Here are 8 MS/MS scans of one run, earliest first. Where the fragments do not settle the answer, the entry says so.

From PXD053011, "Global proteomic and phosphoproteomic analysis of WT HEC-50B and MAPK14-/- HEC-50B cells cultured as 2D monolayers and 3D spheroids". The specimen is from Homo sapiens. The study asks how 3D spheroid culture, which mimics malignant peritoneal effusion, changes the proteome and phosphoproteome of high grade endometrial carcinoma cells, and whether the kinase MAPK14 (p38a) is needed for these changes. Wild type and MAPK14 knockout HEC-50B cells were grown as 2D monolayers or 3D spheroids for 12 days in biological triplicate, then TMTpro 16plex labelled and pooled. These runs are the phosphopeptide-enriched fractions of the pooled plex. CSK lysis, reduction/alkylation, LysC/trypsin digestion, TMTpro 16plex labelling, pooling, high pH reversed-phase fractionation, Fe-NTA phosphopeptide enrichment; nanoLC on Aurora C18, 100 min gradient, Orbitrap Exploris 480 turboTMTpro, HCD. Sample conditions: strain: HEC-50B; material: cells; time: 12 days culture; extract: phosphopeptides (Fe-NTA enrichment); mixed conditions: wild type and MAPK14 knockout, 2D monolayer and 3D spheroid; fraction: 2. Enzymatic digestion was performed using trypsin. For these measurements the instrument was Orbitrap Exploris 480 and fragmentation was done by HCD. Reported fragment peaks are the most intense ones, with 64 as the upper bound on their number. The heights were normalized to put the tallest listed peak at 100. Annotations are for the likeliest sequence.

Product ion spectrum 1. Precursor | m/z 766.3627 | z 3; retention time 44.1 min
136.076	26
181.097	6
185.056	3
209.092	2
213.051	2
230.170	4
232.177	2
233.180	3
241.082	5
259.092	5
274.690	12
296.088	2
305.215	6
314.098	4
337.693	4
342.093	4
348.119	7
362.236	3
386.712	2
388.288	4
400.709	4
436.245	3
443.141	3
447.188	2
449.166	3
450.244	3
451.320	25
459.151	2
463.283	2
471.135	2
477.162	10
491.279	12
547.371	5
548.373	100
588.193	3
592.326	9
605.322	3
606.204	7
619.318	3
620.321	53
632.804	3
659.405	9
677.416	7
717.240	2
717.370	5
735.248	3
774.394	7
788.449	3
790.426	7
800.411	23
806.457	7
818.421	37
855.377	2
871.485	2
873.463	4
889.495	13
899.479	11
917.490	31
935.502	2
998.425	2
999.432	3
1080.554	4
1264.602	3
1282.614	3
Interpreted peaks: immonium Y 136.076; internal-EE-H2O 241.082; internal-EE 259.092; y2++ 274.690; whole tag 305.215; b1 362.236; y1 451.320; a2 463.283; b2 491.279; y2 548.373; a3 592.326; b3 620.321; y3-H2O 659.405; y3 677.416; b4 717.370; y4-H2O 788.449; a5 790.426; b5-H2O 800.411; y4 806.457; b5 818.421; a6 889.495; b6-H2O 899.479; b6 917.490; y5 935.502; b7 1080.554; b9-H3PO4 1264.602; y8-H3PO4 1282.614
Hits:
1) [TMTpro]-GEEPTVYS[Phospho]DEEEPK[TMTpro] (99%)
PTMs: a TMTpro tag on the N-terminus, phosphorylation on S8 and a TMTpro tag on K14; Bonds covered: 12 of 13; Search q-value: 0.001; Specificity: one end was not made by the enzyme

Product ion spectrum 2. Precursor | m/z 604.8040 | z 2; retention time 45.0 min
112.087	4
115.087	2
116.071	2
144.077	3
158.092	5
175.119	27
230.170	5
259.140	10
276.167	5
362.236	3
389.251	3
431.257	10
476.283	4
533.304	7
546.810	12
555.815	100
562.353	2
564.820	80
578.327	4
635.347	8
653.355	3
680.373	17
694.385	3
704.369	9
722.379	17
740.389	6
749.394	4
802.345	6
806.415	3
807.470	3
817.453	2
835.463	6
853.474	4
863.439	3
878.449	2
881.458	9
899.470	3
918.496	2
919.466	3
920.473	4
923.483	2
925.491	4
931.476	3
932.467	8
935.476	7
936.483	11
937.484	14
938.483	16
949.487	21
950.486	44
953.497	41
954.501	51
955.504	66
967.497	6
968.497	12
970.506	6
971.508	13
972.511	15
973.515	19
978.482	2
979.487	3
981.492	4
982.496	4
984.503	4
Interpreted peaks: immonium R-NH3 112.087; y1-NH3 158.092; y1 175.119; y2-NH3 259.140; y2 276.167; b1 362.236; y3 389.251; b2-H3PO4 431.257; y4 476.283; y5 533.304; p-H3PO4++ 555.815; b3-H3PO4 578.327; b4-H3PO4 635.347; y6 680.373; b5-H3PO4 722.379; y7-H3PO4 749.394; b5-H2O 802.345; b6-H3PO4 835.463
Hits:
1) [TMTpro]-GS[Phospho]FGSITR (99%)
PTMs: a TMTpro tag on the N-terminus and phosphorylation on S2; Bonds covered: 7 of 7; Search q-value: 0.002; Specificity: one end was not made by the enzyme

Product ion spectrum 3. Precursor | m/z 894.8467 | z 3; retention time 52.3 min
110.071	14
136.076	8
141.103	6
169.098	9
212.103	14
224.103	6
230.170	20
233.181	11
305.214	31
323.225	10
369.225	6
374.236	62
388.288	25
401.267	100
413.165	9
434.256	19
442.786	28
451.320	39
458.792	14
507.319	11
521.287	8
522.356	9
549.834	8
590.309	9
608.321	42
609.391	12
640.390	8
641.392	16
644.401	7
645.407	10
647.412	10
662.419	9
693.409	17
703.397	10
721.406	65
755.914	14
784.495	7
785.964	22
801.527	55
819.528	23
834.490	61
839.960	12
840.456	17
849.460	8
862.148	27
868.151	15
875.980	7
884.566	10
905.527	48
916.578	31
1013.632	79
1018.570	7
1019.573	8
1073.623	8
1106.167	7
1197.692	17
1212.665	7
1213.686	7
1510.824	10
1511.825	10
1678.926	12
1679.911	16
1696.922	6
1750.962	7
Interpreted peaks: whole tag 305.214; y1 451.320; y6++ 458.792; y7++ 507.319; y2 522.356; y3 609.391; b12-H3PO4++ 785.964; y5 819.528; b13-H3PO4++ 834.490; y6 916.578; y7 1013.632
Hits:
1) [TMTpro]-S[Phospho]PPGAAASAAAK[TMTpro]PPPLSAK[TMTpro] with an M+1 precursor (90%)
PTMs: a TMTpro tag on the N-terminus, phosphorylation on S1, a TMTpro tag on K12 and a TMTpro tag on K19; Bonds covered: 6 of 18

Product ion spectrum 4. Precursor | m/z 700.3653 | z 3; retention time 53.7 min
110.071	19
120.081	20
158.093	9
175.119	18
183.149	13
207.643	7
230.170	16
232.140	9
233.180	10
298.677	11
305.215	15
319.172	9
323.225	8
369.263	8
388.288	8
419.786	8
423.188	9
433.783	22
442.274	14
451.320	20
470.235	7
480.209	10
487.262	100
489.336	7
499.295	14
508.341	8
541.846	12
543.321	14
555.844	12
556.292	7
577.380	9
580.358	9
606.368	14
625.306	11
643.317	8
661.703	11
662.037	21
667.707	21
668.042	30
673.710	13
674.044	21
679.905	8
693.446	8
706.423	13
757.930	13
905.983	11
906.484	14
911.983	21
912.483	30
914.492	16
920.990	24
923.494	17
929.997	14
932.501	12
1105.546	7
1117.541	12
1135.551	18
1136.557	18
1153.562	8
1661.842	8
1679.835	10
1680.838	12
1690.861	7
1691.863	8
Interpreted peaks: immonium F 120.081; y1-NH3 158.093; y1 175.119; y2 232.140; whole tag 305.215; y3 319.172; b1++ 369.263; b2++ 433.783; y5-NH3 470.235; y5 487.262; b4++ 555.844; b5++ 606.368; y7-H3PO4 643.317; p-H3PO4+++ 667.707; p-H3PO4+++ iso1 668.042; b6++ 679.905; b8-H3PO4++ 757.930; y11-H3PO4 1135.551; y11-H3PO4 iso1 1136.557; b9-H2O 1691.863
Hits:
1) [TMTpro]-K[TMTpro]EPFTFSS[Phospho]PASGR (95%)
PTMs: a TMTpro tag on the N-terminus, a TMTpro tag on K1 and phosphorylation on S8; Bonds covered: 9 of 12; Specificity: one end was not made by the enzyme

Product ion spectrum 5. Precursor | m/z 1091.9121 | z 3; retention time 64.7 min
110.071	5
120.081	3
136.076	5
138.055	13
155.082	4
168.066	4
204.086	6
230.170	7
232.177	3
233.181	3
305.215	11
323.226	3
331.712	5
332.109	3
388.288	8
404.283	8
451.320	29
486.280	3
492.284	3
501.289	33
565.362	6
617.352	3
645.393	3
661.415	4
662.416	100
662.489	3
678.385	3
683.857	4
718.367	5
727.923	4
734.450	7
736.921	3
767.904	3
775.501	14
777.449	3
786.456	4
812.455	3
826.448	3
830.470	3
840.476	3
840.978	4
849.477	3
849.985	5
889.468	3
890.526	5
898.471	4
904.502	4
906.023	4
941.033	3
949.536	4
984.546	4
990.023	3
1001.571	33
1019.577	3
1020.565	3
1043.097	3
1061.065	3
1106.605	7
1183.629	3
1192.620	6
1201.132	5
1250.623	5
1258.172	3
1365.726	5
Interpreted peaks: internal-PG 155.082; whole tag 305.215; y3++ 331.712; internal-SED 332.109; b1 404.283; y1 451.320; b7-H3PO4++ 501.289; y2 565.362; y3-NH3 645.393; y3 662.416; b11-H3PO4++ 678.385; b10++ 683.857; b11-H2O++ 718.367; b12-H3PO4++ 727.923; b4 734.450; b12-H2O++ 767.904; y4 775.501; b13-H3PO4++ 777.449; b13++ 826.448; b15-H3PO4++ 849.477; b15-H3PO4++ iso1 849.985; b15-H2O++ 889.468; y5 890.526; b15++ 898.471; b16-H3PO4++ 906.023; b17-H3PO4++ 949.536; b17-NH3++ 990.023; b7-H3PO4 1001.571; y6 1019.577; y7 1106.605; b22-H3PO4++ 1201.132; y10 1365.726
Hits:
1) [TMTpro]-VSSRPST[Phospho]PGLSVVSGISATSEDIPNK[TMTpro] (70%)
2) [TMTpro]-VSSRPS[Phospho]TPGLSVVSGISATSEDIPNK[TMTpro] (25%)
These differ only in where the modification sits.

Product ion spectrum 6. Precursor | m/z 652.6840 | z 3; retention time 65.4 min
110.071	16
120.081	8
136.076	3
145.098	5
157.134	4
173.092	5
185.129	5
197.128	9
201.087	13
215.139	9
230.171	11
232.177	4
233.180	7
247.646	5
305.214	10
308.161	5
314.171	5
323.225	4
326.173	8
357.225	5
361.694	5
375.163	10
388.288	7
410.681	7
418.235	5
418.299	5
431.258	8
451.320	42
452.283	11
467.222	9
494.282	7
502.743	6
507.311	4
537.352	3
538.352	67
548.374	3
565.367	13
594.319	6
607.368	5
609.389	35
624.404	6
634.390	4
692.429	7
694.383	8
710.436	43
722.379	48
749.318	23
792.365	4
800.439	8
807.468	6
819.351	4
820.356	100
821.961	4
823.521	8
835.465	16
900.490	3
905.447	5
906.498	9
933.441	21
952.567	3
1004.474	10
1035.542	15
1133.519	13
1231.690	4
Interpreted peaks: immonium Y 136.076; internal-TA-CO 145.098; internal-AL-CO 157.134; internal-TA 173.092; internal-AL 185.129; internal-IT-H2O 197.128; internal-AE 201.087; internal-IT 215.139; whole tag 305.214; internal-LAE 314.171; b2-H3PO4 431.258; y1 451.320; y2 538.352; b3-H3PO4 594.319; y3 609.389; y4-H2O 692.429; y4 710.436; b5-H3PO4 722.379; b4 749.318; a5 792.365; b5 820.356; y5 823.521; b6-H3PO4 835.465; a6 905.447; b7-H3PO4 906.498; b6 933.441; y6 952.567; b7 1004.474; b8-H3PO4 1035.542; b8 1133.519
Hits:
1) [TMTpro]-GS[Phospho]YGALAEITASK[TMTpro] (99%)
PTMs: a TMTpro tag on the N-terminus, phosphorylation on S2 and a TMTpro tag on K13; Bonds covered: 9 of 12; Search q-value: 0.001; Specificity: one end was not made by the enzyme

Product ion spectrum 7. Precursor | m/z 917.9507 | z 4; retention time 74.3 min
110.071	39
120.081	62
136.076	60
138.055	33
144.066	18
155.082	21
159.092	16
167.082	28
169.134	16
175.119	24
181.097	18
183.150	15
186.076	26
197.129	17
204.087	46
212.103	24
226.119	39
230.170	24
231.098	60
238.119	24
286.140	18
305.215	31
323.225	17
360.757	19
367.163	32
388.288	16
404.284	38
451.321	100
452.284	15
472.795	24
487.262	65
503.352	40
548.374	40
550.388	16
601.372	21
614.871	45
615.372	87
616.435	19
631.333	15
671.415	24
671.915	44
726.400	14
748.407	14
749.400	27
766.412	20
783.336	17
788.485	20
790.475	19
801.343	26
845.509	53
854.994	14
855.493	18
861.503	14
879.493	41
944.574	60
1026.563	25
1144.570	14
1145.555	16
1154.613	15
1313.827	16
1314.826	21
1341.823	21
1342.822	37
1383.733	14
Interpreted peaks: no assignments
Hits: no reliable match

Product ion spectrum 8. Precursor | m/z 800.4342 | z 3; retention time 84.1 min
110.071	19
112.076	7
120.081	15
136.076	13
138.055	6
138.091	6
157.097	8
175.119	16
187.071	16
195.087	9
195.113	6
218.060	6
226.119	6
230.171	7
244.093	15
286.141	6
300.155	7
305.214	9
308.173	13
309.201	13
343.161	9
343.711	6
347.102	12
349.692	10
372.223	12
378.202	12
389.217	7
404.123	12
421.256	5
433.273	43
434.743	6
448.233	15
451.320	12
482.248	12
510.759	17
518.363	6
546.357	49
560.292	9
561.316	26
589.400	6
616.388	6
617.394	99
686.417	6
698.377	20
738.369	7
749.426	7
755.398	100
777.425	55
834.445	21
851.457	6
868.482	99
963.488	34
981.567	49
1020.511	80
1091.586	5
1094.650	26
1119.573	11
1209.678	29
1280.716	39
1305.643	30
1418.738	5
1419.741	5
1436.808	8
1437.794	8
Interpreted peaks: whole tag 305.214; y4++ 378.202; y5++ 434.743; y1 451.320; y4-NH3 738.369; y4 755.398; y5-NH3 851.457; y5 868.482; y6 981.567; y7 1094.650; b9 1305.643; b10 1418.738; b10 iso1 1419.741
Hits:
1) [TMTpro]-IAWSMADPELLLSC[Carbamidomethyl]GK[TMTpro] (40%)